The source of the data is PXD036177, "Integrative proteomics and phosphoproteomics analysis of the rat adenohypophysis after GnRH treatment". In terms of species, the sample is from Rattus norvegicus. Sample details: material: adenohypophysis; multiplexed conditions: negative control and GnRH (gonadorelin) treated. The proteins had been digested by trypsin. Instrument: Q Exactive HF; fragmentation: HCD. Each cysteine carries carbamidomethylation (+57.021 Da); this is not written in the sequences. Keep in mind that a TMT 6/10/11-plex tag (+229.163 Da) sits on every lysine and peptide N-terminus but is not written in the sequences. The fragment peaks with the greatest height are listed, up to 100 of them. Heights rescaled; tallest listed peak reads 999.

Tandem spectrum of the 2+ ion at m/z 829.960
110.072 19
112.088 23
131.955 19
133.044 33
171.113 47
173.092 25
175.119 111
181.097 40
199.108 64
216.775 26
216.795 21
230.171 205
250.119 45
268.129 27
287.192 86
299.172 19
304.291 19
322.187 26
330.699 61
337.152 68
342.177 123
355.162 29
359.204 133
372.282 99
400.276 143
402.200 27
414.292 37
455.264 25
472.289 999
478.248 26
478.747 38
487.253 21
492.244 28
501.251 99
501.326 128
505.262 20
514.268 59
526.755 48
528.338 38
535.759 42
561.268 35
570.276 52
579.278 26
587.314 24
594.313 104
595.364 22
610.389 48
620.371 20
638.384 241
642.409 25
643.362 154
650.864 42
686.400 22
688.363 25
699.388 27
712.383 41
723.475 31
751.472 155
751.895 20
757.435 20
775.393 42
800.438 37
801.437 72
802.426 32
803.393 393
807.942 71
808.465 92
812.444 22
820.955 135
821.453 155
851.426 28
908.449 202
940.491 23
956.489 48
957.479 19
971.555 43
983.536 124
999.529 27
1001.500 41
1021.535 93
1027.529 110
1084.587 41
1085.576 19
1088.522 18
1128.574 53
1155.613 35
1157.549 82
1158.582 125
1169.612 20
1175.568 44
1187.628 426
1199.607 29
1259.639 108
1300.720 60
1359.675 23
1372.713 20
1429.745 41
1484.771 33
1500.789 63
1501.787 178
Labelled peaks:
ion	m/z
y1 +R	175.119
y3 +PS	359.204
y4 +L	472.289
y5 +D	587.314
y6 +T	688.363
y7 +Y	851.426
y8 +G	908.449
y9 +I	1021.535
y10 +H	1158.582
y11 +T	1259.639
y12 +I	1372.713
b1 +G	287.192
b2 +I	400.276
b3 +T	501.326
b4 +H	638.384
b5 +I	751.472
b7 +GY	971.555
b9 +TD	1187.628
b9(2+)	594.313
b10 +L	1300.720
b10(2+)	650.864
b11(2+) +P	699.388
y3-17	342.177
y4-17	455.264
b4-18	620.371
b9-18	1169.612
a2	372.282
a4	610.389
a5	723.475
parent-18(2+)	820.955
parent-17(2+)	821.453
IG internal	171.113
immonium H	110.072
immonium R-17	112.088
tag ion	230.171
Ranking:
- GITHIGYTDLPSR, 99%
Formula: C71[13C]4H120N19[15N]O22
Explained intensity: 57%
Cleavages seen: 12 of 12
Protein: proton-translocating NAD(P)(+) transhydrogenase (Nnt, A0A8I6A0P0)
Position in protein: 422-434
Organism: Rattus norvegicus
Measured neutral mass: 1657.905 Da
Order not fixed by the main ion series: none